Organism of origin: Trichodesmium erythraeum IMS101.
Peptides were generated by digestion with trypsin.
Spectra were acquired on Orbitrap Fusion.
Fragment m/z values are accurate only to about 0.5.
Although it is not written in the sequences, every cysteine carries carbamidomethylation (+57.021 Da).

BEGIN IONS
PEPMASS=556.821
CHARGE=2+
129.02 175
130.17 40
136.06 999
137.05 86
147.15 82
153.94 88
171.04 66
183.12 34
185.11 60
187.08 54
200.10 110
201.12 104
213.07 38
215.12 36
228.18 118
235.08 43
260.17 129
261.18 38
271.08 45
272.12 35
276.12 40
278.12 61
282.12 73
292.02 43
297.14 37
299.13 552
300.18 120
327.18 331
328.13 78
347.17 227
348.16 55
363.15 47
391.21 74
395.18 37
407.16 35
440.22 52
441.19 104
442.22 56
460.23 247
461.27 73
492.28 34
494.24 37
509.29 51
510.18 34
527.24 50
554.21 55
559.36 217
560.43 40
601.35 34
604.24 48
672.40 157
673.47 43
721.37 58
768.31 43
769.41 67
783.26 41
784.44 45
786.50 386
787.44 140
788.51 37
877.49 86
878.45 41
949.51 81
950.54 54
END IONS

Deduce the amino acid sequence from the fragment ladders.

Neutral precursor mass: 1111.627 Da, from m/z 556.821 at charge 2+.

y ladder, read from the C-terminal end, beginning with water plus a proton (19.018):
y1 147.15: +128.13 = K/Q
y2 260.17: +113.02 = L/I
y3 347.17: +87.00 = S
y4 460.23: +113.06 = L/I
y5 559.36: +99.13 = V
y6 672.40: +113.04 = L/I
y7 786.50: +114.10 = N
y8 949.51: +163.01 = Y
The whole peptide (MH+) lies 163.12 above the last y ion, matching Y

b series, reading in from the N-terminus, initial value a proton (1.007):
b2 327.18: +326.17 = maybe Y + Y
b3 441.19: +114.01 = N
b4 554.21: +113.02 = L/I

YYNLVISLK is the matched peptide, and its calculated mass is 1111.628 Da. Telling L from I or K from Q takes more than these masses.

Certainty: near certain, 99%
Explained peaks: 129.02 [y1-H2O+], 147.15 [y1+], 260.17 [y2+], 299.13 [a2+], 327.18 [b2+], 347.17 [y3+], 441.19 [b3+], 460.23 [y4+], 461.27 [y4+ 13C], 554.21 [b4+], 559.36 [y5+], 560.43 [y5+ 13C], 672.40 [y6+], 673.47 [y6+ 13C], 769.41 [y7-NH3+], 786.50 [y7+], 787.44 [y7+ 13C], 949.51 [y8+], 950.54 [y8+ 13C]